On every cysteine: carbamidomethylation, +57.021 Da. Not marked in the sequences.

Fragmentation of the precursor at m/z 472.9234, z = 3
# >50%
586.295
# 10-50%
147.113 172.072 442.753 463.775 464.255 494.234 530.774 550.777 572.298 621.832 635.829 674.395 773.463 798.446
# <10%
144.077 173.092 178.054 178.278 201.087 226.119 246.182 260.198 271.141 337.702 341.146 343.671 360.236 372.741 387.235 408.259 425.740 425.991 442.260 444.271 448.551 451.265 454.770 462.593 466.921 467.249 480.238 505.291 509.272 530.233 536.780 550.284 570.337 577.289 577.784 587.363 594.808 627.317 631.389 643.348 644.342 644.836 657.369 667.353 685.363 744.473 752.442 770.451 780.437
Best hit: NGSRDRATELAVK
Confidence in the match: 99%
Mods: none
Formula: C57H101N21O21
Theoretical neutral mass: 1415.7481 Da
Explained intensity: 42%
Neutral mass: 1415.748 Da
Order not fixed by the main ion series: N1-G2, S3-D5, A7-E9
Annotated peaks:
a2	144.08
y1	147.11
b2	172.07
int(AT)	173.09
y2	246.18
b6++	343.67
y8++	444.27
precursor-H2O+++	466.92
precursor-NH3+++	467.25
b9++	494.23
b5	530.23
b10++	550.78
b11-H2O++	577.29
b11-NH3++	577.78
b11++	586.30
b12-NH3++	627.32
b12++	635.83
y12-NH3++	643.35

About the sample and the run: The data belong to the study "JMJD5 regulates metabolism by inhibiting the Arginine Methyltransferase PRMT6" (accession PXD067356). The study's record names Homo sapiens and Mus musculus. Sample conditions: genotype: JMJD5 catalytically dead mutant. The protein sample was treated with trypsin for digestion. MS/MS on Orbitrap Fusion Lumos, fragmentation by HCD.